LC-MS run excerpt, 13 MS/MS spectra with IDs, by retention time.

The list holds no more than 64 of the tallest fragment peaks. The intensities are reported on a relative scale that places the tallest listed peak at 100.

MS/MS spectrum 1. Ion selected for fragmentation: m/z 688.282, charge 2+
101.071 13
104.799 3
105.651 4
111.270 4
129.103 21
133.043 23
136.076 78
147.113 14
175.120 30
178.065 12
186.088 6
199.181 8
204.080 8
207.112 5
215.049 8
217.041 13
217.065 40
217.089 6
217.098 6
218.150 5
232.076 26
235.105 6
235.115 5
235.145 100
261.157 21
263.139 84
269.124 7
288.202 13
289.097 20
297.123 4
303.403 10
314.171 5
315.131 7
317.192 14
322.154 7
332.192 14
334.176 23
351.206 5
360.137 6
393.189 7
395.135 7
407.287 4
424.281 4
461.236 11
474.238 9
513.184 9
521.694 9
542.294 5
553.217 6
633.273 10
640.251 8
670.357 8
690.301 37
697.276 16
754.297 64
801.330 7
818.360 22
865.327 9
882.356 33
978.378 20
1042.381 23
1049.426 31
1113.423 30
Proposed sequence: VYAC(+57.02)QGGSC(+57.02)AM(+15.99)R
Estimated probability: 0.99
Modifications: carbamidomethylation on C4, carbamidomethylation on C9 and oxidation on M11 | Calculated monoisotopic mass: 1374.5479 Da | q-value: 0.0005
Labelled peaks: 235.145 [a2] | 263.139 [b2] | 136.076 [Y immonium] | 754.297 [y7] | 690.301 [y7-CH4SO] | 882.356 [y8] | 1049.426 [y10-CH4SO] | 1113.423 [y10] | 175.120 [y1] | 232.076 [internal AC(+57.02)] | 1042.381 [y9] | 334.176 [b3] | 133.043 [C(cam) immonium] | 818.360 [y8-CH4SO] | 289.097 [internal C(+57.02)Q] | 697.276 [y6] | 101.071 [Q immonium] | 633.273 [y6-CH4SO] | 521.694 [y9^2] | 865.327 [y8-NH3] | 513.184 [y9-NH3^2] | 204.080 [internal AC(+57.02)-CO] | 640.251 [y5] | 393.189 [y3] | 322.154 [y2] | 395.135 [internal YAC(+57.02)] | 553.217 [y4] | 235.105 [internal YA] | 186.088 [internal QG] | 207.112 [internal YA-CO]

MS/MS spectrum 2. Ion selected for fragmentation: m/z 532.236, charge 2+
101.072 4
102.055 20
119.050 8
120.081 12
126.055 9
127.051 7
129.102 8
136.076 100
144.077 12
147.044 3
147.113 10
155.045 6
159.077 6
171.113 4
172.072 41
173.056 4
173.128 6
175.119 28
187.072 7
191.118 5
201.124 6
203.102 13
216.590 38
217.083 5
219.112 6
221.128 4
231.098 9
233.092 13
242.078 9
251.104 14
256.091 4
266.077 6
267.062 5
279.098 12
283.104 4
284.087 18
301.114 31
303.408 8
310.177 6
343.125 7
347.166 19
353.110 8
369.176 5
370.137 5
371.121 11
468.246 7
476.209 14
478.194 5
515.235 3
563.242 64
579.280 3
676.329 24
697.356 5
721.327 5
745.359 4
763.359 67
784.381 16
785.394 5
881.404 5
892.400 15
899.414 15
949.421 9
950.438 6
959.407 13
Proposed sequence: NGESLSEGDR
Estimated probability: 0.99
Modifications: none | Calculated monoisotopic mass: 1062.4578 Da | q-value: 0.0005
Labelled peaks: 763.359 [y7] | 563.242 [y5] | 172.072 [b2] | 301.114 [b3] | 175.119 [y1] | 676.329 [y6] | 102.055 [E immonium] | 347.166 [y3] | 284.087 [b3-NH3] | 892.400 [y8] | 476.209 [y4] | 144.077 [a2] | 371.121 [b4-NH3] | 949.421 [y9] | 187.072 [internal GE] | 155.045 [b2-NH3] | 173.128 [internal SL-CO] | 159.077 [internal GE-CO] | 201.124 [internal SL] | 217.083 [internal ES] | 370.137 [b4-H2O] | 283.104 [b3-H2O] | 173.056 [internal GD]

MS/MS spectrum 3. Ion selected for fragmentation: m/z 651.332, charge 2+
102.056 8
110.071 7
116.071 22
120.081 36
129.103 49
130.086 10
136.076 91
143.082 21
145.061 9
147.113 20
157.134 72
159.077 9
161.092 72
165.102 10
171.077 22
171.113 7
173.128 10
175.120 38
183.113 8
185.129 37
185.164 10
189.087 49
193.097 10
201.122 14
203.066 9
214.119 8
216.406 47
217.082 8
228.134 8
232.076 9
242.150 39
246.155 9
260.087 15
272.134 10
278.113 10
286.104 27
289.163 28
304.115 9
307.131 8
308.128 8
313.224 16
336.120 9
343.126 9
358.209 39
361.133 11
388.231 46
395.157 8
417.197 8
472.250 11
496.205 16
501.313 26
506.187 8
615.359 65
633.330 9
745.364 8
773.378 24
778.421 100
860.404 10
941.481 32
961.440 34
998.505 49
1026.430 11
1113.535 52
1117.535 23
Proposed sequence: ALGVTDC(+57.02)LNPNK
Estimated probability: 0.99
Modifications: carbamidomethylation on C7 | Calculated monoisotopic mass: 1300.6445 Da | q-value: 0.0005
Labelled peaks: 157.134 [a2] | 129.103 [y1-H2O] | 242.150 [b3] | 358.209 [y3] | 185.129 [b2] | 961.440 [y8] | 1117.535 [y10] | 147.113 [y1] | 472.250 [y4] | 860.404 [y7] | 130.086 [y1-NH3] | 745.364 [y6]

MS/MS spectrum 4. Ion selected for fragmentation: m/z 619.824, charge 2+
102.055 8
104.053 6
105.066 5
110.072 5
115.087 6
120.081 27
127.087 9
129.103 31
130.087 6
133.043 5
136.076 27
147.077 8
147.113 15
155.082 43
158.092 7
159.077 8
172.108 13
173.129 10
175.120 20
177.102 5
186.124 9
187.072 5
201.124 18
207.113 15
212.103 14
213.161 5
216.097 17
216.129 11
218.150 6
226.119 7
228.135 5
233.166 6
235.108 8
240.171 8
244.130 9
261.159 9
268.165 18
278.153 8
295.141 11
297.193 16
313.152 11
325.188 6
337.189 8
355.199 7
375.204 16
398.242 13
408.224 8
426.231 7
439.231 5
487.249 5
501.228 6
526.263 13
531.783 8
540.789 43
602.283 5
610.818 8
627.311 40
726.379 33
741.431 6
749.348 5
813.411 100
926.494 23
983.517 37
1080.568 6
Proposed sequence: TGPGLSVTSYTR
Estimated probability: 0.99
Modifications: none | Calculated monoisotopic mass: 1237.6303 Da | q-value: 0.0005
Labelled peaks: 813.411 [y7] | 155.082 [internal GP] | 540.789 [y10^2] | 627.311 [y5] | 983.517 [y9] | 726.379 [y6] | 136.076 [Y immonium] | 926.494 [y8] | 175.120 [y1] | 268.165 [internal PGL] | 201.124 [internal LS] | 212.103 [internal GPG] | 398.242 [a5] | 526.263 [y4] | 295.141 [b4-H2O] | 313.152 [b4] | 173.129 [internal LS-CO] | 127.087 [internal GP-CO] | 159.077 [b2] | 531.783 [y10-H2O^2] | 610.818 [parent-H2O^2] | 408.224 [b5-H2O] | 426.231 [b5] | 355.199 [internal PGLS] | 158.092 [y1-NH3] | 325.188 [internal GPGL] | 1080.568 [y10] | 228.135 [a3] | 439.231 [y3]

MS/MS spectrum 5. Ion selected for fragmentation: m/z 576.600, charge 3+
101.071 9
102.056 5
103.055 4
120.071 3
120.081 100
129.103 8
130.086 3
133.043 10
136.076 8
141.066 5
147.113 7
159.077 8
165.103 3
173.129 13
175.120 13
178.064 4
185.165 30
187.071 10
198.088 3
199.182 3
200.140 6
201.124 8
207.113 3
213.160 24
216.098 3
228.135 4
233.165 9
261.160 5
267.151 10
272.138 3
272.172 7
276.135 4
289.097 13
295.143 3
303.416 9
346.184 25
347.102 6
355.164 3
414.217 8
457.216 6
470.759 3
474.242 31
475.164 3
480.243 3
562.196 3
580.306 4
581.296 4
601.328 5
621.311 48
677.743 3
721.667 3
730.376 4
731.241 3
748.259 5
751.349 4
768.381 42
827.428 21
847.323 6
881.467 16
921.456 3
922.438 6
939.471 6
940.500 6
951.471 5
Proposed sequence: GEC(+57.02)QSEGVLFFQGNR
Estimated probability: 0.99
Modifications: carbamidomethylation on C3 | Calculated monoisotopic mass: 1726.7733 Da | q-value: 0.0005
Labelled peaks: 120.081 [F immonium] | 621.311 [y5] | 768.381 [y6] | 474.242 [y4] | 185.165 [internal VL-CO] | 346.184 [y3] | 213.160 [internal VL] | 881.467 [y7] | 289.097 [internal C(+57.02)Q] | 175.120 [y1] | 187.071 [b2] | 267.151 [internal FF-CO] | 133.043 [C(cam) immonium] | 233.165 [internal LF-CO] | 101.071 [Q immonium] | 159.077 [a2] | 457.216 [y4-NH3] | 847.323 [b8] | 347.102 [b3] | 748.259 [b7] | 102.056 [E immonium] | 261.160 [internal LF] | 276.135 [internal FQ] | 751.349 [y6-NH3] | 475.164 [b4] | 272.138 [y2-NH3] | 198.088 [internal QS-H2O] | 216.098 [internal QS] | 295.143 [internal FF] | 562.196 [b5]

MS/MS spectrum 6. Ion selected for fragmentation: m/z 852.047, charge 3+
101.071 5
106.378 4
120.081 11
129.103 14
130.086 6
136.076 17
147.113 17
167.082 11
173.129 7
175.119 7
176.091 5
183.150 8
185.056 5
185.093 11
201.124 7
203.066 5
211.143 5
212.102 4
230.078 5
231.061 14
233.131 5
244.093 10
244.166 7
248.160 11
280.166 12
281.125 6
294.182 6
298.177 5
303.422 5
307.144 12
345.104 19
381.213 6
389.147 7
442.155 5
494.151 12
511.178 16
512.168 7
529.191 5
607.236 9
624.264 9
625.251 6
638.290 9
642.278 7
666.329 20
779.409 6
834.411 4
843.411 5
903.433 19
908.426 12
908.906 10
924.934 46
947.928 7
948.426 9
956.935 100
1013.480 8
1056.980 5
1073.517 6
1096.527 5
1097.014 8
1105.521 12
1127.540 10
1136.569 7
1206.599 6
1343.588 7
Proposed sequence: DDNPSLPPFERPEAEAM(+15.99)C(+57.02)TSFK
Estimated probability: 0.90
Modifications: oxidation on M17 and carbamidomethylation on C18 | Calculated monoisotopic mass: 2553.1152 Da | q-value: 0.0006
Labelled peaks: 956.935 [b17^2] | 345.104 [b3] | 147.113 [y1] | 511.178 [b5-H2O] | 231.061 [b2] | 129.103 [y1-H2O] | 280.166 [internal PSL-H2O] | 1105.521 [y19^2] | 120.081 [F immonium] | 185.093 [internal PS] | 167.082 [internal PS-H2O] | 948.426 [b17-NH3^2] | 624.264 [b6-H2O] | 1097.014 [y19-NH3^2] | 183.150 [internal LP-CO] | 1013.480 [y17^2] | 512.168 [b5-NH3] | 947.928 [b17-H2O^2] | 201.124 [internal SL] | 173.129 [internal SL-CO] | 642.278 [b6] | 130.086 [y1-NH3] | 625.251 [b6-NH3] | 1073.517 [y19-CH4SO^2] | 294.182 [y2] | 381.213 [y3] | 442.155 [b4] | 1056.980 [y18^2] | 230.078 [internal DN] | 203.066 [a2] | 298.177 [internal PSL] | 211.143 [internal LP] | 529.191 [b5] | 1096.527 [y19-H2O^2] | 212.102 [internal NP]

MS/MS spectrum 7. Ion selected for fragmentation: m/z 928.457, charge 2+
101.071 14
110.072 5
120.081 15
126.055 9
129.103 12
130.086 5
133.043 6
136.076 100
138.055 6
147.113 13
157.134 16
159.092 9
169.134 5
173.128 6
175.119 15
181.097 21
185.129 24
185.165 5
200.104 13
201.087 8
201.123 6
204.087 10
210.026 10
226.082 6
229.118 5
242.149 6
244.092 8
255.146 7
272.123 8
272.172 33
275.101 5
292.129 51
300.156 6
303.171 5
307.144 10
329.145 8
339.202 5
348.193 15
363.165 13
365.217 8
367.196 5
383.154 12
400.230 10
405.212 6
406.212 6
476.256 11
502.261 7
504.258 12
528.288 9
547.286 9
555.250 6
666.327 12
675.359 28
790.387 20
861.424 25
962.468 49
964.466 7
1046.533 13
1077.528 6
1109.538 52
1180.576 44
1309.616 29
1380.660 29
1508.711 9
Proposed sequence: ALYQAEAFTADFQQPR
Estimated probability: 0.99
Modifications: none | Calculated monoisotopic mass: 1854.8901 Da | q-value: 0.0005
Labelled peaks: 136.076 [Y immonium] | 1109.538 [y9] | 292.129 [internal YQ] | 962.468 [y8] | 1180.576 [y10] | 272.172 [y2] | 1309.616 [y11] | 1380.660 [y12] | 675.359 [y5] | 861.424 [y7] | 185.129 [b2] | 790.387 [y6] | 157.134 [a2] | 175.119 [y1] | 348.193 [b3] | 120.081 [F immonium] | 101.071 [Q immonium] | 200.104 [internal QA] | 363.165 [internal YQA] | 476.256 [b4] | 400.230 [y3] | 547.286 [b5] | 1508.711 [y13] | 528.288 [y4] | 329.145 [internal QAE] | 272.123 [internal AEA] | 201.087 [internal AE] | 255.146 [y2-NH3] | 405.212 [internal LYQ]

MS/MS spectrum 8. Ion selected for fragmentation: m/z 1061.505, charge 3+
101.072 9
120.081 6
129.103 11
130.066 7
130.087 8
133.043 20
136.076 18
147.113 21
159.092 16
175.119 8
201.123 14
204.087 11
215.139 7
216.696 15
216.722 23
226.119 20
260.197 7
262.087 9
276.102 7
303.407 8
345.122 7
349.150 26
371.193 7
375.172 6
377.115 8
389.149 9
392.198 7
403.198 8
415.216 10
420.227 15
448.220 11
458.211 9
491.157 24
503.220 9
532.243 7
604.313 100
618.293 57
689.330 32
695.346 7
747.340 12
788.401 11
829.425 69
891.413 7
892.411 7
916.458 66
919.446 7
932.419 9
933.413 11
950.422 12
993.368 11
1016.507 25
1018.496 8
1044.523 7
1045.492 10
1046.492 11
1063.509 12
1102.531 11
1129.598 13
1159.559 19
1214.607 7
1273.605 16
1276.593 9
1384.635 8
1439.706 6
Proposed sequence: QGYVTNTGEISGSITC(+57.02)LQNGWSPQPSC(+57.02)IK
Estimated probability: 0.90
Modifications: carbamidomethylation on C16 and carbamidomethylation on C27 | Calculated monoisotopic mass: 3181.4808 Da | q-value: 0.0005
Labelled peaks: 604.313 [y5] | 829.425 [y7] | 916.458 [y8] | 349.150 [b3] | 147.113 [y1] | 226.119 [internal PQ] | 133.043 [C(cam) immonium] | 1159.559 [y10] | 136.076 [Y immonium] | 159.092 [W immonium] | 1273.605 [y11] | 420.227 [y3] | 201.123 [internal VT] | 950.422 [b9] | 1063.509 [b10] | 1102.531 [y9] | 129.103 [y1-H2O] | 448.220 [b4] | 1046.492 [b10-H2O M+1] | 1045.492 [b10-H2O] | 415.216 [y7^2] | 458.211 [internal PSC(+57.02)I] | 262.087 [internal TC(+57.02)] | 101.072 [a1] | 932.419 [b9-H2O] | 1276.593 [b13-H2O] | 130.087 [y1-NH3] | 403.198 [y3-NH3] | 1384.635 [y12-NH3] | 215.139 [internal IT] | 260.197 [y2] | 532.243 [b5-NH3] | 345.122 [internal PSC(+57.02)] | 375.172 [internal ITC(+57.02)]

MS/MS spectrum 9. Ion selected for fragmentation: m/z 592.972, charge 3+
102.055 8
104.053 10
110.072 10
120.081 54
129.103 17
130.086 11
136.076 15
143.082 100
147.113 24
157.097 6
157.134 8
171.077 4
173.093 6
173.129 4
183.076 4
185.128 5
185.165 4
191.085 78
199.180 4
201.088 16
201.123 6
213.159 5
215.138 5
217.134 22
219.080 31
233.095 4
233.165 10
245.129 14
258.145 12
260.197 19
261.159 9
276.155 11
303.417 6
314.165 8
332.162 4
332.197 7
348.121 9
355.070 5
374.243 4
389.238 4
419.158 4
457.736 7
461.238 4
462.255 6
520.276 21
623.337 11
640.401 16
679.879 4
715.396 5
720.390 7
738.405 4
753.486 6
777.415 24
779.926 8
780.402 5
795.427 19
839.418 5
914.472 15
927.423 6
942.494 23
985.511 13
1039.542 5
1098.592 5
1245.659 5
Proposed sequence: SMEAIFLAHGPSFIEK
Estimated probability: 0.99
Modifications: none | Calculated monoisotopic mass: 1775.8916 Da | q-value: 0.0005
Labelled peaks: 191.085 [a2] | 120.081 [F immonium] | 219.080 [b2] | 147.113 [y1] | 777.415 [y7] | 520.276 [y14^3] | 129.103 [y1-H2O] | 201.088 [internal EA] | 914.472 [y8] | 985.511 [y9] | 258.145 [y2-H2O] | 276.155 [y2] | 130.086 [y1-NH3] | 623.337 [y5] | 104.053 [M immonium] | 110.072 [H immonium] | 233.165 [internal IF-CO] | 348.121 [b3] | 261.159 [internal IF] | 779.926 [y14^2] | 157.134 [internal AI-CO] | 102.055 [E immonium] | 457.736 [y8^2] | 332.197 [internal AIF] | 720.390 [y6] | 173.093 [internal EA-CO] | 185.128 [internal AI] | 715.396 [y13^2] | 1098.592 [y10] | 1245.659 [y11] | 389.238 [y3] | 419.158 [b4] | 332.162 [internal PSF] | 461.238 [internal EAIF] | 183.076 [internal EA-H2O] | 679.879 [y12^2] | 374.243 [internal IFL]
Probable co-eluting peptide: FPFGYISDLK/2 at m/z 593.81, with 245.129 [b2] | 260.197 [y2] | 462.255 [y4] | 738.405 [y6] | 795.427 [y7] | 927.423 [b8] | 942.494 [y8] | 1039.542 [y9]

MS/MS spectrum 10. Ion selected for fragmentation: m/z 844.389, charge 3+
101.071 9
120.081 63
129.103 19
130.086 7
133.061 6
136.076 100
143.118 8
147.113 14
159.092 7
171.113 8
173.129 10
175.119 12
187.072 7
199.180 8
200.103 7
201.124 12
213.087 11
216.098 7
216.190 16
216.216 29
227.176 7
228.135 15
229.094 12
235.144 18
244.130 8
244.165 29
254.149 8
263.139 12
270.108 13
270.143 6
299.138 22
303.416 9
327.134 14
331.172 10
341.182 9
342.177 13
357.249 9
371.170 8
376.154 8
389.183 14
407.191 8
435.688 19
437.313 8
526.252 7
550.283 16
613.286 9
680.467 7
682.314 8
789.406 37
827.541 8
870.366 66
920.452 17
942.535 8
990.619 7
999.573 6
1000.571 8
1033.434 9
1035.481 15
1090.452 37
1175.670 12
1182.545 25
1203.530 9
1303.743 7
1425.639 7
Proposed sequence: YYASSILNPDGFLGYPC(+57.02)SSYEK
Estimated probability: 0.90
Modifications: carbamidomethylation on C17 | Calculated monoisotopic mass: 2530.1362 Da | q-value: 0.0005
Labelled peaks: 136.076 [Y immonium] | 870.366 [y7] | 120.081 [F immonium] | 1090.452 [y9] | 299.138 [a2] | 435.688 [y7^2] | 129.103 [y1-H2O] | 327.134 [b2] | 147.113 [y1] | 270.108 [internal PDG] | 1203.530 [y10] | 613.286 [y5] | 1033.434 [y8] | 130.086 [y1-NH3] | 526.252 [y4]

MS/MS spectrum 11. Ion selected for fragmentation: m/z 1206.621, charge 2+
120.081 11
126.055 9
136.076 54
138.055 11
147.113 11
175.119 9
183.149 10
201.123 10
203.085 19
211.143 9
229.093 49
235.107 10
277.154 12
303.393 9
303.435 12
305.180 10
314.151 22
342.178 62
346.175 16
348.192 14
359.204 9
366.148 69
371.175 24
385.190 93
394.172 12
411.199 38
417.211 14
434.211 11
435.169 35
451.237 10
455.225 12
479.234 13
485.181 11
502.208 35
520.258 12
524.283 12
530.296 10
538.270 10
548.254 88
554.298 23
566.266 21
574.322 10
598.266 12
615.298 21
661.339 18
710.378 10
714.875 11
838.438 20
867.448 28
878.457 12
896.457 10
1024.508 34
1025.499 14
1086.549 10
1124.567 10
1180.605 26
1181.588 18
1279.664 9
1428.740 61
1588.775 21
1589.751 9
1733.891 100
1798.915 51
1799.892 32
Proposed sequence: MAYLSIPGTAQVGVWTYNLEAK
Estimated probability: 0.99
Modifications: none | Calculated monoisotopic mass: 2411.2195 Da | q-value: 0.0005
Labelled peaks: 1733.891 [y16] | 548.254 [b5-H2O] | 366.148 [b3] | 136.076 [Y immonium] | 1024.508 [y8] | 867.448 [y16^2] | 1180.605 [y10] | 554.298 [internal PGTAQV] | 566.266 [b5] | 838.438 [y7] | 203.085 [b2] | 661.339 [b6-H2O] | 348.192 [internal AYL] | 479.234 [b4] | 455.225 [internal PGTAQ] | 147.113 [y1] | 574.322 [y5] | 201.123 [y2-NH3] | 451.237 [a4] | 538.270 [a5] | 1279.664 [y11]

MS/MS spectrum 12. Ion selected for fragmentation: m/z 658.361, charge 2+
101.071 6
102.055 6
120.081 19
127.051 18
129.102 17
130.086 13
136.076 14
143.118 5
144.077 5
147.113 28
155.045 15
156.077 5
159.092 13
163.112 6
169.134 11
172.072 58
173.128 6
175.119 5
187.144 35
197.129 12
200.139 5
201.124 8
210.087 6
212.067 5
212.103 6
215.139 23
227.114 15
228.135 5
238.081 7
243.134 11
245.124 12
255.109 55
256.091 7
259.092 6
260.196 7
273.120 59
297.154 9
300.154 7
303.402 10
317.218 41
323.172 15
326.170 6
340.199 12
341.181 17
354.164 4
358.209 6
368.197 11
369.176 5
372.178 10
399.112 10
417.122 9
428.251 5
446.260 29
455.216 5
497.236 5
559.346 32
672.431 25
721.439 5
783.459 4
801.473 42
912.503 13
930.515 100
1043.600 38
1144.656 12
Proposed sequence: GNTLEEILEGLK
Estimated probability: 0.99
Modifications: none | Calculated monoisotopic mass: 1314.7031 Da | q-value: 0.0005
Labelled peaks: 930.515 [y8] | 273.120 [b3] | 172.072 [b2] | 255.109 [b3-H2O] | 801.473 [y7] | 317.218 [y3] | 1043.600 [y9] | 187.144 [internal TL-CO] | 559.346 [y5] | 446.260 [y4] | 147.113 [y1] | 672.431 [y6] | 215.139 [internal TL] | 129.102 [y1-H2O] | 155.045 [b2-NH3] | 912.503 [y8-H2O] | 130.086 [y1-NH3] | 197.129 [internal TL-H2O] | 245.124 [a3] | 1144.656 [y10] | 243.134 [internal LE] | 368.197 [b4-H2O] | 372.178 [internal LEE] | 300.154 [internal LEG] | 256.091 [b3-NH3] | 260.196 [y2] | 259.092 [internal EE] | 102.055 [E immonium] | 428.251 [y4-H2O] | 144.077 [a2] | 369.176 [b4-NH3] | 497.236 [b5-H2O] | 354.164 [internal LEE-H2O] | 783.459 [y7-H2O]

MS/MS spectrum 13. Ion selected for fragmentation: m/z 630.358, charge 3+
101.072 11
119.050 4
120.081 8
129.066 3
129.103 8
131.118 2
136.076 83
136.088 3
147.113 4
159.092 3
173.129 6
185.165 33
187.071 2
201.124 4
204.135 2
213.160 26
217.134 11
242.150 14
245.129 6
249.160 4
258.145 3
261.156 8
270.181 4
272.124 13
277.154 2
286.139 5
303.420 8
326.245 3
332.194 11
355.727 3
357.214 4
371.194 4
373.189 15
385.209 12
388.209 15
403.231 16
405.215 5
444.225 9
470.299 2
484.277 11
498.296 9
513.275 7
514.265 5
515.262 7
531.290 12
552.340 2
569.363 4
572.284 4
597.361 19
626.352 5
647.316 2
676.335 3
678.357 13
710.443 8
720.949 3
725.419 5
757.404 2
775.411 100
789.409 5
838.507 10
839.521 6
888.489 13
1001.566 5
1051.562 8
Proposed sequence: VLIDGVLQYLPFQAAGGK
Estimated probability: 0.99
Modifications: none | Calculated monoisotopic mass: 1888.0458 Da | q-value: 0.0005
Labelled peaks: 775.411 [y8] | 136.076 [Y immonium] | 185.165 [a2] | 213.160 [b2] | 597.361 [b6] | 403.231 [y5] | 373.189 [internal PFQ] | 388.209 [y8^2] | 242.150 [internal LQ] | 272.124 [internal DGV] | 888.489 [y9] | 678.357 [y7] | 385.209 [internal IDGV] | 531.290 [y6] | 101.072 [Q immonium] | 332.194 [y4] | 217.134 [internal PF-CO] | 838.507 [b8] | 444.225 [internal PFQA] | 498.296 [b5] | 710.443 [b7] | 261.156 [y3] | 120.081 [F immonium] | 1051.562 [y10] | 129.103 [y1-H2O] | 515.262 [internal PFQAA] | 245.129 [internal PF] | 514.265 [y6-NH3] | 1001.566 [b9] | 405.215 [internal LQY] | 286.139 [internal IDG] | 569.363 [a6] | 249.160 [internal YL-CO] | 147.113 [y1] | 572.284 [internal PFQAAG] | 270.181 [internal GVL] | 129.066 [internal AG] | 326.245 [b3] | 470.299 [a5] | 277.154 [internal YL] | 204.135 [y2]

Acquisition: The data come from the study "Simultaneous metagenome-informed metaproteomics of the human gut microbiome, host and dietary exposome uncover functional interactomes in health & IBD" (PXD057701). Species listed for the study: Homo sapiens and Mus musculus. Metagenome-informed metaproteomics of stool and mucosa was used to profile host, dietary and microbial proteins together in mice and humans under colonization, diet changes, antibiotic perturbation and inflammation. These runs are mouse stool samples taken at different days of an antibiotic (ampicillin) perturbation. Digestion was done with trypsin. Fragmentation | HCD.